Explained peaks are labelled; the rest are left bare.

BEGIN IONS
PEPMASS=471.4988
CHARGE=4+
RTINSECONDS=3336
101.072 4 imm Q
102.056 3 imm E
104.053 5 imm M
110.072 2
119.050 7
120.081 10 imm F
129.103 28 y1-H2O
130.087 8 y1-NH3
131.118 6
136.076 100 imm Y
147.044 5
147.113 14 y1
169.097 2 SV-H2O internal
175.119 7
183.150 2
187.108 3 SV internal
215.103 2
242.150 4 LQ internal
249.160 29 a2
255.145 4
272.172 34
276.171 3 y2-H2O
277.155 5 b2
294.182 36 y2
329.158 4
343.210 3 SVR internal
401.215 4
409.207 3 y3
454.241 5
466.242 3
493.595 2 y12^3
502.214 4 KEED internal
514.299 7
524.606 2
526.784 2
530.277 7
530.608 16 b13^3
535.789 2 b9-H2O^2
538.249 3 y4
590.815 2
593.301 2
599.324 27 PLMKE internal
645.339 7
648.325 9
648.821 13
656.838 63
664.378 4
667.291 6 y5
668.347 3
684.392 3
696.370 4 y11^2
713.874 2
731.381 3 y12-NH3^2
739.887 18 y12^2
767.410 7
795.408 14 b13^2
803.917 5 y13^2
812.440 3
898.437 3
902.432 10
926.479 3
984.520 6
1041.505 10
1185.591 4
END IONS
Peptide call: YLQSVRPLMKEEDFK
Posterior probability: 99%
PTMs: none
Elemental formula: C85H135N21O25S
Error: +0.1 ppm
Bond coverage: 8 of 14
Source protein: Carnitine O-palmitoyltransferase 1, liver isoform (CPT1A, P50416)
Position in protein: 186-200
Species: Homo sapiens
Neutral mass: 1881.966 Da
Residues whose order the peaks leave open: Y1-L2, V5-K10

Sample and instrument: In terms of species, the sample is from Homo sapiens. Conditions of this sample: material: bladder tissue; method: LC-MS/MS, Q Exactive HF. The protease used was trypsin. Precursors were fragmented using HCD.